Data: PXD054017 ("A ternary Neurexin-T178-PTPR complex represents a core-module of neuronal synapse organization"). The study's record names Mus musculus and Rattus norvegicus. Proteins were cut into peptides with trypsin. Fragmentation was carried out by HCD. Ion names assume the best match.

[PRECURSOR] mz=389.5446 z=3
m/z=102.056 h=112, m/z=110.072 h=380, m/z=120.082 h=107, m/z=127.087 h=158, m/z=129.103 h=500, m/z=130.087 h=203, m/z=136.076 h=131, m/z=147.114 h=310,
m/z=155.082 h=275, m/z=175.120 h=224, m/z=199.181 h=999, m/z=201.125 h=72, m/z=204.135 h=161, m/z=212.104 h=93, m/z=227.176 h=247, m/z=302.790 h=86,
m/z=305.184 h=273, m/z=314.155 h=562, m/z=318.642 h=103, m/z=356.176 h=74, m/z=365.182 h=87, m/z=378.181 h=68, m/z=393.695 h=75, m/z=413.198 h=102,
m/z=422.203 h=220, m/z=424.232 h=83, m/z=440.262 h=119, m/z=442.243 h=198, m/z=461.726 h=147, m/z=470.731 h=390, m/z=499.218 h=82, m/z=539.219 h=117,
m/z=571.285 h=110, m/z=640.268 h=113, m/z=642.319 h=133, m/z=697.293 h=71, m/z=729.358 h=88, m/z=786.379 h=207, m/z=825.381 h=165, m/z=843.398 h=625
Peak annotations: 102.06 = immonium E, 110.07 = immonium H, 127.09 = internal PG-CO, 129.10 = y1-H2O, 130.09 = y1-NH3, 147.11 = y1, 155.08 = internal PG, 199.18 = a2, 204.14 = y2, 212.10 = internal PGG, 227.18 = b2, 305.18 = y3, 314.16 = y10^3, 356.18 = y7-H2O^2, 365.18 = y7^2, 393.70 = y8^2, 413.20 = y9-H2O^2, 422.20 = y9^2, 424.23 = y4-H2O, 442.24 = y4, 461.73 = y10-H2O^2, 470.73 = y10^2, 499.22 = internal PGGSAE, 571.29 = y5, 642.32 = y6, 729.36 = y7, 786.38 = y8, 843.40 = y9
Top candidate: ILPGGSAEHTGK (high)
Modifications: none
Monoisotopic mass: 1165.6091 Da
Precursor mass error: +2.4 ppm
Share of listed intensity explained: 83%
Cleavages seen: 10 of 11
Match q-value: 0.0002
Observed mass: 1165.612 Da
Stretches of unproven order: none